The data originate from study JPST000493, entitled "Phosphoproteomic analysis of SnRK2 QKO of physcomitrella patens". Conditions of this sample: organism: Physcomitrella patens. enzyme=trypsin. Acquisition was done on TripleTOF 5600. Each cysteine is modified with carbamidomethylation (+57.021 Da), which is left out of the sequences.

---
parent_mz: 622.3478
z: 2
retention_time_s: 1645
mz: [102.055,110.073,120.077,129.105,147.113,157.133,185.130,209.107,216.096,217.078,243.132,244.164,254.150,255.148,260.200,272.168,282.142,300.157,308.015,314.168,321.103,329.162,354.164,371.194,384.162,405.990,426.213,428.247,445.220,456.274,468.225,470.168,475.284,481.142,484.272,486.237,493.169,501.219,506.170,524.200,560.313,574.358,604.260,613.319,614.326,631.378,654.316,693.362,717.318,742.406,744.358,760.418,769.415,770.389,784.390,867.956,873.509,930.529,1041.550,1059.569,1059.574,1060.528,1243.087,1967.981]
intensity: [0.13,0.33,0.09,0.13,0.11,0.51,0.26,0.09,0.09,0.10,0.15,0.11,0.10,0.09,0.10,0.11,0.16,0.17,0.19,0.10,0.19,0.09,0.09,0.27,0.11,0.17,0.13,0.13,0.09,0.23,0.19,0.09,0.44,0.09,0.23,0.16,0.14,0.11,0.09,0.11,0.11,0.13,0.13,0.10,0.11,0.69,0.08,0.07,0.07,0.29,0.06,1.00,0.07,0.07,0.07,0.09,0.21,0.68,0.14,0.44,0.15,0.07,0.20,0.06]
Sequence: ALEGIEGVSQIK - 0.99
Precursor mass error: -0.7 ppm
Backbone bonds with an ion: 9 of 11
Order not fixed by the main ion series: A1-L2, S9-Q10
Peak labels:
y7	760.418
y6	631.378
y9	930.529
a2	157.133
y10	1059.569
y4	475.284
y7-H2O	742.406
b4	371.194
b2	185.130
b5	484.272
y8	873.509
int. LEG	300.157
int. LEG-H2O	282.142
int. LE	243.132
y10-H2O	1041.550
y5	574.358
imm(E)	102.055
y8-H2O 2+	428.247
y1	147.113
y2	260.200
b3	314.168
b6	613.319
int. SQ	216.096
b8	769.415